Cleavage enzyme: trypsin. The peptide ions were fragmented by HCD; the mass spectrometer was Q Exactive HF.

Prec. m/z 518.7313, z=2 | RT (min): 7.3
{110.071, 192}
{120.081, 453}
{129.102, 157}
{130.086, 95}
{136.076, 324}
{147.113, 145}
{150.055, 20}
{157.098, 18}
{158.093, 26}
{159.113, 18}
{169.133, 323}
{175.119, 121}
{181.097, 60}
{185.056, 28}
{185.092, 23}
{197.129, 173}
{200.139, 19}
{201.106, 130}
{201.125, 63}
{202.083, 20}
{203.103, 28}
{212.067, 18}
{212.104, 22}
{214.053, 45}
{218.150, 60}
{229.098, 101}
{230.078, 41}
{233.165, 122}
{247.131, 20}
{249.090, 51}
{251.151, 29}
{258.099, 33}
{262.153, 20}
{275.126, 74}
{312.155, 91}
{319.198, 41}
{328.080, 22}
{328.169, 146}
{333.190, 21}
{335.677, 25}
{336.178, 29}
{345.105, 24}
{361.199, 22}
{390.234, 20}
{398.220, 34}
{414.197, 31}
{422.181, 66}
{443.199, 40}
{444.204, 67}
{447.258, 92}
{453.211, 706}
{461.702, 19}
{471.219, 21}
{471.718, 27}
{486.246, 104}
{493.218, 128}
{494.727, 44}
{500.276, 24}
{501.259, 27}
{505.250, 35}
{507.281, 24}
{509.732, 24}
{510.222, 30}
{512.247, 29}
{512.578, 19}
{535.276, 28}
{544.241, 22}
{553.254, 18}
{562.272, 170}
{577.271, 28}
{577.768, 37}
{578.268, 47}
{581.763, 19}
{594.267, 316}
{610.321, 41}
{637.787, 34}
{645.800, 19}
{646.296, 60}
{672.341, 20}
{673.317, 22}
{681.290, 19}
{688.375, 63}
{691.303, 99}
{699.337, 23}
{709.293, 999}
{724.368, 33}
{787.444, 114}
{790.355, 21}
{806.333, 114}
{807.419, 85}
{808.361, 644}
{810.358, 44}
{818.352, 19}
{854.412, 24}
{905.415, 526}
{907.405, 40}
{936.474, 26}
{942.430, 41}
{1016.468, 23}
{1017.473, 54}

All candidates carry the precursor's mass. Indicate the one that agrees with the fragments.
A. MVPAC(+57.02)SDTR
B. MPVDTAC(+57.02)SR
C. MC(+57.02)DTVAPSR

It is B, MPVDTAC(+57.02)SR. Looking at matched b and y ions, we get 6 for A, 13 for B and 4 for C.

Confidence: 0.99
Fragment annotation: y1-NH3 (158.093) | int(PV-CO) (169.133) | y1 (175.119) | int(PV) (197.129) | a2 (201.106) | b2 (229.098) | y2 (262.153) | int(PVD) (312.155) | b3 (328.169) | y3 (422.181) | b4 (443.199) | y8-H2O++ (444.204) | y8++ (453.211) | y4 (493.218) | p-NH3++ (510.222) | b5 (544.241) | y5 (594.267) | y6 (709.293) | y7-H2O (790.355) | y7 (808.361) | y8 (905.415)
Probable co-eluting peptide: FLHHYENYGATAK/3 at m/z 517.58, with y1 (147.113) | y2 (218.150) | y3 (319.198) | y4 (390.234) | b3 (398.220) | y5 (447.258) | b4 (535.276) | y6 (610.321) | y9 (1016.468)